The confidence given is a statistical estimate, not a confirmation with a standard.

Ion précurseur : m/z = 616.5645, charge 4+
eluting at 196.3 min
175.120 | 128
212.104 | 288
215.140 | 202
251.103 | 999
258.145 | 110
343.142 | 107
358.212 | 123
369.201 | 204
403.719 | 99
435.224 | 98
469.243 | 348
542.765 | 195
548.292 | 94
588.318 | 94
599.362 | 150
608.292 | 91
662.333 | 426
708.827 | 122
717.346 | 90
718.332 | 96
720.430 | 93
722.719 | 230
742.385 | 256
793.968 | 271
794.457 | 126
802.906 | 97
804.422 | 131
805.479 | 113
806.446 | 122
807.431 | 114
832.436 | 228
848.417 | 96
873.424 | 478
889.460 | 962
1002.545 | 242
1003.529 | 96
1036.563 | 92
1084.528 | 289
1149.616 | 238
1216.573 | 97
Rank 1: DYPRPIMPNMVFIGGINC[Carbamidomethyl]LQK (99%)
Elemental formula: C110H175N29O29S3
Monoisotopic mass: 2462.2273 Da
Explained intensity: 59%
Bonds covered: 10 of 20
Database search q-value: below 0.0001
Precursor neutral mass: 2462.229 Da
Order taken from the database: D1-I6, P8-N9, G15-I16, C18-K21
Fragment matches:
175.120 | 128 n/a
212.104 | 288 PN internal
215.140 | 202 n/a
251.103 | 999 a2
258.145 | 110 y2-NH3
343.142 | 107 MPN internal
358.212 | 123 n/a
369.201 | 204 n/a
403.719 | 99 n/a
435.224 | 98 n/a
469.243 | 348 n/a
542.765 | 195 b9²⁺
548.292 | 94 y4
588.318 | 94 n/a
599.362 | 150 n/a
608.292 | 91 b10²⁺
662.333 | 426 y5
708.827 | 122 n/a
717.346 | 90 n/a
718.332 | 96 n/a
720.430 | 93 n/a
722.719 | 230 n/a
742.385 | 256 b6
793.968 | 271 n/a
794.457 | 126 n/a
802.906 | 97 n/a
804.422 | 131 n/a
805.479 | 113 n/a
806.446 | 122 n/a
807.431 | 114 n/a
832.436 | 228 y7
848.417 | 96 n/a
873.424 | 478 b7
889.460 | 962 y8
1002.545 | 242 y9
1003.529 | 96 n/a
1036.563 | 92 n/a
1084.528 | 289 b9
1149.616 | 238 y10
1216.573 | 97 n/a

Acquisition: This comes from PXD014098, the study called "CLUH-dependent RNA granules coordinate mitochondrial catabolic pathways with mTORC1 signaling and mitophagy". Species: Mus musculus. Conditions of this sample: material: primary hepatocytes; genotype: liver-specific Cluh knockout. Proteins were cut into peptides with trypsin. Instrument = Q Exactive; fragmentation = HCD.